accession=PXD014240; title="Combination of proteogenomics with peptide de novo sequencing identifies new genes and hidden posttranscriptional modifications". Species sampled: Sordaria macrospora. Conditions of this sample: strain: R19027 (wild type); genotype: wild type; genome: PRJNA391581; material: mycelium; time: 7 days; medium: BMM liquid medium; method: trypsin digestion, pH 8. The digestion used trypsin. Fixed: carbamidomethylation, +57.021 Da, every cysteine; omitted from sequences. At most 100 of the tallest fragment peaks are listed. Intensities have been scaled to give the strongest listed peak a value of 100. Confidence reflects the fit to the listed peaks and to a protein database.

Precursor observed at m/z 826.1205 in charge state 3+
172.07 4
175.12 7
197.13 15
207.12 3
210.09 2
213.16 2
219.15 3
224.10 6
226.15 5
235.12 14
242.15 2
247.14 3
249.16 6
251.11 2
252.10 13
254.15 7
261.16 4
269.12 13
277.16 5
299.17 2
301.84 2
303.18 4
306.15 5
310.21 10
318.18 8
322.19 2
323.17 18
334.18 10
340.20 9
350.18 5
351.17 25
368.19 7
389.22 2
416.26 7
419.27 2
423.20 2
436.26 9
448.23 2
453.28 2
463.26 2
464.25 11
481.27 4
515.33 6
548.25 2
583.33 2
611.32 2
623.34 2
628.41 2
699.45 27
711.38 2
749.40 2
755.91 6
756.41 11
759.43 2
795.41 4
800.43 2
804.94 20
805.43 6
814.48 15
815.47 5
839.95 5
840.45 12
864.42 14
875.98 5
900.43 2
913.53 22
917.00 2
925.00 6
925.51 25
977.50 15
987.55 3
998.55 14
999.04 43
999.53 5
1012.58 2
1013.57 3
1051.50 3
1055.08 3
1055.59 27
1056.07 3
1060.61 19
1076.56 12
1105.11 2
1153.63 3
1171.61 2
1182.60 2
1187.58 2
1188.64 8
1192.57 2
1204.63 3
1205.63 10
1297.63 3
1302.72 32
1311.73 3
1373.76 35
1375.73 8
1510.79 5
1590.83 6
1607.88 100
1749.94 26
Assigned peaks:
175.12 y1
303.18 y2
416.26 y3
515.33 y4
628.41 y5
699.45 y6
814.48 y7
913.53 y8
1060.61 y9
1302.72 y11
1373.76 y12
1510.79 y13
755.91 y13^2
1607.88 y14
839.95 y15^2
1749.94 y16
925.00 y17^2
998.55 y18^2
1055.08 y19^2
172.07 b2
269.12 b3
368.19 b4
481.27 b5
1590.83 y14-NH3
251.11 b3-H2O
252.10 b3-NH3
350.18 b4-H2O
351.17 b4-NH3
463.26 b5-H2O
464.25 b5-NH3
611.32 b6-NH3
340.20 a4
453.28 a5
197.13 internal-PV
207.12 internal-PH-CO
213.16 internal-VL
219.15 internal-FV-CO
235.12 internal-PH
242.15 internal-LQ
247.14 internal-FV
254.15 internal-GPV
261.16 internal-LF
306.15 internal-APH
310.21 internal-PVL
318.18 internal-FVA
389.22 internal-FVAA
Peptide: NGPVLFVAAPHANQFVDALVLQR
Posterior probability: 0.99
Calculated monoisotopic mass: 2475.3387 Da; Matched intensity: 60%; Bonds covered: 20 of 22; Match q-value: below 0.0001; Source protein: Phospholipid/glycerol acyltransferase domain-containing protein (SMACR_07913, A0A8S8ZN72); Position in protein: 87-109; Stretches of unproven order: N1-G2, N13-Q14
Further peaks fit a co-eluting peptide: YLGLQVLDNVIM[Oxidation]TR (2+, m/z 825.95): b2 277.16, b3 334.18, y3 423.20, y6 749.40, y7 864.42, y8 977.50, y10 1204.63, b12 1375.73